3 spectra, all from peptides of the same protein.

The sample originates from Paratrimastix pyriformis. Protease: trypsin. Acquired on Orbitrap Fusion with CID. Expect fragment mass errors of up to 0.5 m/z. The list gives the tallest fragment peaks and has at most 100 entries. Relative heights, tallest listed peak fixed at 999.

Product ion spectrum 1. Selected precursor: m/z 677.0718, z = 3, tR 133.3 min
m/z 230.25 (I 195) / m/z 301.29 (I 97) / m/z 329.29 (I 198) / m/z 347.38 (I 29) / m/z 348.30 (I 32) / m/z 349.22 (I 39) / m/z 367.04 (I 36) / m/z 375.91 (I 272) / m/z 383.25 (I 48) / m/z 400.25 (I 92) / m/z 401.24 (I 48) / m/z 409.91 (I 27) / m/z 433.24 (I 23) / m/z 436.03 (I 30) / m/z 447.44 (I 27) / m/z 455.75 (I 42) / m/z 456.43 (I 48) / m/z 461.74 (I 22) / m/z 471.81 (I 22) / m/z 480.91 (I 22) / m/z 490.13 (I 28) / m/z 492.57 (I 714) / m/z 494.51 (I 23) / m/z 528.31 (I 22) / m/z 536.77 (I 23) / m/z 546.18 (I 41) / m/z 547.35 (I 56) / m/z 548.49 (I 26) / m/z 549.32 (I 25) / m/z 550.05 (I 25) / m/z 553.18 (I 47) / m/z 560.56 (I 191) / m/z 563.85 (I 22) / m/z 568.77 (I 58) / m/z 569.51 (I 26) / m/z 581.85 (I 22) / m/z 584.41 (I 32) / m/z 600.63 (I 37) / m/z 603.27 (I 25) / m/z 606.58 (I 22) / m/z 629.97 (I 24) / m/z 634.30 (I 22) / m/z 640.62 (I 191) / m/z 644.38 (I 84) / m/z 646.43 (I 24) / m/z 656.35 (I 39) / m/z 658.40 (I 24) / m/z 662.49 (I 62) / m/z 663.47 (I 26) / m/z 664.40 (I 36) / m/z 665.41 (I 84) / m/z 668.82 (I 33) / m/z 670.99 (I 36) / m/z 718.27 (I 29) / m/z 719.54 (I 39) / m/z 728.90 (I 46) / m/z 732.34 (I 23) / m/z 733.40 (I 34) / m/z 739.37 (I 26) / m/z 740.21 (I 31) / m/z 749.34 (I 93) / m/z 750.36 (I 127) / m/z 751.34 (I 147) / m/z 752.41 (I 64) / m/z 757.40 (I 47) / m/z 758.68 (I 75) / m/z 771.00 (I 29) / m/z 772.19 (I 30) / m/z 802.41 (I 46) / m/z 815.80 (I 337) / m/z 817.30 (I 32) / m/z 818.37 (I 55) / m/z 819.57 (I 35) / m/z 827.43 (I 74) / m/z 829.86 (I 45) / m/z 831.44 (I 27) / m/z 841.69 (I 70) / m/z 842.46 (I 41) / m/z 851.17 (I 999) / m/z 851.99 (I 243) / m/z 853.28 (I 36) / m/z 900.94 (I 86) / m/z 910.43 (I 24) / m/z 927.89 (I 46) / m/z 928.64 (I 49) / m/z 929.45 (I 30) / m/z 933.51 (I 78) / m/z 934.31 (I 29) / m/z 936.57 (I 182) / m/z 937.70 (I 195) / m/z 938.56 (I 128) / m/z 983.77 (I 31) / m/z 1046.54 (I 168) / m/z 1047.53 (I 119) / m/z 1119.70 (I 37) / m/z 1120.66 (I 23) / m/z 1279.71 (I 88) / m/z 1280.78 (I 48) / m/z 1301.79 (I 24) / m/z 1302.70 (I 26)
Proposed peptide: [TMT6plex]-VPFAWTDLLK[TMT6plex]PQR
Assignment confidence: confident, 99%
What each peak is: 400.25 (y(3) +PQR), 757.40 (y(4) +K[TMT6plex]), 983.77 (y(6) +LL), 492.57 (y(6)++), 851.17 (y(12)++), 329.29 (b(1) +[TMT6plex]-V), 644.38 (b(4) +PFA), 1046.54 (b(7) +WTD), 815.80 (b(10)++ +LLK[TMT6plex]), 301.29 (a(1)), 1047.53 (b(7) isotope)

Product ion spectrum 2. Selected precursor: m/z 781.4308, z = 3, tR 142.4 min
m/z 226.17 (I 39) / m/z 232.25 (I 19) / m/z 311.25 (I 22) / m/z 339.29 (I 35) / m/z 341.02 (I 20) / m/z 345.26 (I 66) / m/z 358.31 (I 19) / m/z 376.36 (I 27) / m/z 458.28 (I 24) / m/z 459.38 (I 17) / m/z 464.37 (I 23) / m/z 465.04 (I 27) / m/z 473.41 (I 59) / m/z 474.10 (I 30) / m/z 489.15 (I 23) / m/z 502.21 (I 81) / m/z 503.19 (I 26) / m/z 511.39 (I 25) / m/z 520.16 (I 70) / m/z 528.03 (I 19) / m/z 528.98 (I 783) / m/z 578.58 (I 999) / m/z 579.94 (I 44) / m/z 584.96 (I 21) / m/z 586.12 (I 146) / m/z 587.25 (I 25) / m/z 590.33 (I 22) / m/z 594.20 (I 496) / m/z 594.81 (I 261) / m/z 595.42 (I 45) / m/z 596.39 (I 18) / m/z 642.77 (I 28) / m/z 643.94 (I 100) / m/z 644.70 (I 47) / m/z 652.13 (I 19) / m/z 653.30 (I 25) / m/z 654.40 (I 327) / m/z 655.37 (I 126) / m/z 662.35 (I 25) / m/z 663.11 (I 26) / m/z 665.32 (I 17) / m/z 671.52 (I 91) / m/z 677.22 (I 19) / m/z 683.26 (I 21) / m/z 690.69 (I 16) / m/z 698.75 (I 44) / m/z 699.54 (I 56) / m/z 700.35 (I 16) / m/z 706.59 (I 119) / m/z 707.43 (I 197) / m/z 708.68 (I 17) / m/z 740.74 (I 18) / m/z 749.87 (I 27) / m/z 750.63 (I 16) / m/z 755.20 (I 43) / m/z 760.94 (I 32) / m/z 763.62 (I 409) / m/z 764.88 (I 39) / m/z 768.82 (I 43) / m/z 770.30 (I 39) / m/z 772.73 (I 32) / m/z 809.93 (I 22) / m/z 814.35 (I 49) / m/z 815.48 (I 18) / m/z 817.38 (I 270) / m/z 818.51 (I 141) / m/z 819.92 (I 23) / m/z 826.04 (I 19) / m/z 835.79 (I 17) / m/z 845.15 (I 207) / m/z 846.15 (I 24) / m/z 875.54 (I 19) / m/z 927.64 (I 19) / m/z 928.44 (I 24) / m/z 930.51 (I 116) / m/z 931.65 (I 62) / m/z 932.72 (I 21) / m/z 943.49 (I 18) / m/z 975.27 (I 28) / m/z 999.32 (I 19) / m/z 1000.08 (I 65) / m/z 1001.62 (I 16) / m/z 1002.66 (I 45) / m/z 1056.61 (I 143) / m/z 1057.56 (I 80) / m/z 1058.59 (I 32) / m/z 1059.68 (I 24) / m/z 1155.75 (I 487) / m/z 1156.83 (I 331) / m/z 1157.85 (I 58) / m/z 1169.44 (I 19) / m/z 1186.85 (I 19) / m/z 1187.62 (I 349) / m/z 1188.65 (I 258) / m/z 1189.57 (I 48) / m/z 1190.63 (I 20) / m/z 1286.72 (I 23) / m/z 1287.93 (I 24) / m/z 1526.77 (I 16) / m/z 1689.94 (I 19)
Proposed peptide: [TMT6plex]-EVQIDNQMPGALYPVILGR
Assignment confidence: confident, 99%
What each peak is: 345.26 (y(3) +LGR), 654.40 (y(6) +PVI), 817.38 (y(7) +Y), 930.51 (y(8) +L), 1001.62 (y(9) +A), 1155.75 (y(11) +PG), 578.58 (y(11)++), 1286.72 (y(12) +M), 643.94 (y(12)++), 764.88 (y(14)++ +NQ), 586.12 (b(3) +[TMT6plex]-EVQ), 814.35 (b(5) +ID), 928.44 (b(6) +N), 1056.61 (b(7) +Q), 528.98 (b(7)++), 1187.62 (b(8) +M), 594.20 (b(8)++), 642.77 (b(9)++ +P), 671.52 (b(10)++ +G), 706.59 (b(11)++ +A), 763.62 (b(12)++ +L), 845.15 (b(13)++ +Y), 662.35 (b(10)-H2O++), 587.25 (b(3) isotope), 655.37 (y(6) isotope), 815.48 (b(5) isotope), 818.51 (y(7) isotope), 931.65 (y(8) isotope), 1057.56 (b(7) isotope), 1156.83 (y(11) isotope), 1188.65 (b(8) isotope)

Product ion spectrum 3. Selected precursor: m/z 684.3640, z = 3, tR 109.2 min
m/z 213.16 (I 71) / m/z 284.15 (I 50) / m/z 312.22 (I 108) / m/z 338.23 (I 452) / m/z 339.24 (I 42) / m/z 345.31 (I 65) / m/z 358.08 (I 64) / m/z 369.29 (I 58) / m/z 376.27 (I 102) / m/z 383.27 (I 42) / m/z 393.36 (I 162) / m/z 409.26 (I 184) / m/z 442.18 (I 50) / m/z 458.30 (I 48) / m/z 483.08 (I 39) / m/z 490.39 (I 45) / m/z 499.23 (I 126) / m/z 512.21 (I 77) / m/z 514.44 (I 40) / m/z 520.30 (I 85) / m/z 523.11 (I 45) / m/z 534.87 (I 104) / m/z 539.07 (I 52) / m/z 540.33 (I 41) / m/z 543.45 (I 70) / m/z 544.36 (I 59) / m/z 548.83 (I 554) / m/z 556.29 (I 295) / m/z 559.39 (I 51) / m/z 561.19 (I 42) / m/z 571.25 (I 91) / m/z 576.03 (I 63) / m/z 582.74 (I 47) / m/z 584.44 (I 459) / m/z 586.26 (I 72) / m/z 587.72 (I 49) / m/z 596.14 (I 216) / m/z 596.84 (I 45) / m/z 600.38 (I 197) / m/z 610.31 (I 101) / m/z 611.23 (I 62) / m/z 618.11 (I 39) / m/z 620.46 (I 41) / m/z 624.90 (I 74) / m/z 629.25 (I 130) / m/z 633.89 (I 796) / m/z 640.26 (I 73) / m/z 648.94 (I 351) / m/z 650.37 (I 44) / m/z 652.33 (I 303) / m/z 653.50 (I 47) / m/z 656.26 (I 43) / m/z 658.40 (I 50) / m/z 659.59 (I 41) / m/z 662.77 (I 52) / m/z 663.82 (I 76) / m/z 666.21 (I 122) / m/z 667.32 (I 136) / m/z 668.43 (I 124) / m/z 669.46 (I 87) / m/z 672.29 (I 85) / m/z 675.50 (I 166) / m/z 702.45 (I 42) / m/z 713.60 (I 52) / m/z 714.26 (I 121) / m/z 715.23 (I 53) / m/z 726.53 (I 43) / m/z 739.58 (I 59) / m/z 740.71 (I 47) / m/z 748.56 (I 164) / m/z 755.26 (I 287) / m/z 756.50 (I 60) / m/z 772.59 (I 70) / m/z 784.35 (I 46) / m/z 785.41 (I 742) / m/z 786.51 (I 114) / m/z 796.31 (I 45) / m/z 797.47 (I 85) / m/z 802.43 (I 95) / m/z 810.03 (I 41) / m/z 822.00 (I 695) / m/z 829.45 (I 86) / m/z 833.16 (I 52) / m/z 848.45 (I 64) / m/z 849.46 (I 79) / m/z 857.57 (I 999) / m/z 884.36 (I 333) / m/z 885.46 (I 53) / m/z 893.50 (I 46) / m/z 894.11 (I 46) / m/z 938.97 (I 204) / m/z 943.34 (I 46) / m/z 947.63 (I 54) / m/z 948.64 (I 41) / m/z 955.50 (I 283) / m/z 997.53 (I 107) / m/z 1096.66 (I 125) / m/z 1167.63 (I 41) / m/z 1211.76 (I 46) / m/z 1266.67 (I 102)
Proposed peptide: [TMT6plex]-AVTVNAPDVAEAQFAYR
Assignment confidence: confident, 99%
What each peak is: 338.23 (y(2) +YR), 409.26 (y(3) +A), 556.29 (y(4) +F), 755.26 (y(6) +AQ), 884.36 (y(7) +E), 955.50 (y(8) +A), 1266.67 (y(11) +PDV), 633.89 (y(11)++), 726.53 (y(13)++ +NA), 600.38 (b(4)), 785.41 (b(6) +NA), 393.36 (b(6)++), 997.53 (b(8) +PD), 499.23 (b(8)++), 1096.66 (b(9) +V), 548.83 (b(9)++), 1167.63 (b(10) +A), 584.44 (b(10)++), 648.94 (b(11)++ +E), 748.56 (b(13)++ +AQ), 822.00 (b(14)++ +F), 857.57 (b(15)++ +A), 938.97 (b(16)++ +Y), 667.32 (y(5)-NH3), 675.50 (b(12)-H2O++), 786.51 (b(6) isotope), 885.46 (y(7) isotope)

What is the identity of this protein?
Vacuolar protein sorting-associated protein 13a (PAPYR_9288, A0ABQ8UEC9).